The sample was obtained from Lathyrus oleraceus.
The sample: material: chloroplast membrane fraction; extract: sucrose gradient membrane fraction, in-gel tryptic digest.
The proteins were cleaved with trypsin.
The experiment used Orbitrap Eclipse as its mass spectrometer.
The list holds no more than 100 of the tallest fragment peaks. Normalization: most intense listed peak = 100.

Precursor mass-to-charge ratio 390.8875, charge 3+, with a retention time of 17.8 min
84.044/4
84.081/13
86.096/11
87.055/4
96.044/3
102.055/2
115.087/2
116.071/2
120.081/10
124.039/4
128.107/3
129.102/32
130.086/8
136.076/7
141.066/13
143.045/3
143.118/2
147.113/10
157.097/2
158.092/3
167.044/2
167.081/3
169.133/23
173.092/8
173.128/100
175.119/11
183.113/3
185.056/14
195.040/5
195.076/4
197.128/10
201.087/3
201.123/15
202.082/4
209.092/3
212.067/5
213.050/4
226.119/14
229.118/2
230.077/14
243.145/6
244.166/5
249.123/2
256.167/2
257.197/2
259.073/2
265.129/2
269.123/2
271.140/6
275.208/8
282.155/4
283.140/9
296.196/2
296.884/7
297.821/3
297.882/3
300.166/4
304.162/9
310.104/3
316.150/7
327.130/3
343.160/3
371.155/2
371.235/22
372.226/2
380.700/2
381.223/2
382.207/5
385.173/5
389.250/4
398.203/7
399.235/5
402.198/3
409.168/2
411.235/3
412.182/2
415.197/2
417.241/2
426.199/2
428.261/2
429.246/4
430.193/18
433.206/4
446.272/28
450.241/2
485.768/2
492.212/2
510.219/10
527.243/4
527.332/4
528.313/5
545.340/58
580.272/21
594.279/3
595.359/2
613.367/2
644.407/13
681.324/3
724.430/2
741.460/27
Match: SLDNPVVGNKK (0.99)
Modifications: none
Formula: C50H87N15O17
Theoretical neutral mass: 1169.6404 Da
Mass error: +0.2 ppm
Cleavages seen: 9 of 10
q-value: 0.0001
From protein: Urease accessory protein UreH-like transmembrane domain-containing protein (KIW84_074132, A0A9D5A014)
Observed mass: 1169.641 Da
Order not fixed by the main ion series: S1-L2
Annotated peaks: immonium K-NH3 84.081; immonium L/I 86.096; immonium N 87.055; y1-H2O 129.102; y1-NH3 130.086; y1 147.113; internal VG 157.097; internal PV-CO 169.133; a2 173.128; b2-H2O 183.113; internal PV 197.128; b2 201.123; internal DN-CO 202.082; internal LD 229.118; internal DN 230.077; internal NK 243.145; internal VVG 256.167; y2-H2O 257.197; internal VGN 271.140; y2 275.208; internal PVV 296.196; internal GNK 300.166; b3 316.150; internal DNP 327.130; internal LDN 343.160; y7++ 371.235; y3-NH3 372.226; y3 389.250; internal VGNK 399.235; a4 402.198; b4-H2O 412.182; internal DNPV 426.199; y4-H2O 428.261; y4-NH3 429.246; b4 430.193; y4 446.272; y9++ 485.768; b5-NH3 510.219; b5 527.243; y5-NH3 528.313; y5 545.340; internal PVVGNK 595.359; y6 644.407; y7-NH3 724.430; y7 741.460